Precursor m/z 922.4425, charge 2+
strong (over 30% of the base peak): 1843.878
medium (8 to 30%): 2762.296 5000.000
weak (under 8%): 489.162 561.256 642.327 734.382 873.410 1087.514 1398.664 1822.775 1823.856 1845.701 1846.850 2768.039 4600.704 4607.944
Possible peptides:
- VTSSADPVSEHGGSTSAVR (tentative, 60%)
Annotated peaks:
561.256 → b6
642.327 → y13++
734.382 → y8
1087.514 → y11
1398.664 → y14
1843.878 → prec

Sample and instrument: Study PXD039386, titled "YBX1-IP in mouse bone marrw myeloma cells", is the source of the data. The biological material was derived from Mus musculus. Recorded for this sample: material: bone marrow myeloma cells; treatment: immunoprecipitation with anti-YBX1 antibody; extract: YBX1 immunoprecipitate, in-gel trypsin digest. Digestion enzyme: trypsin. Instrument = Q Exactive HF; fragmentation = CID.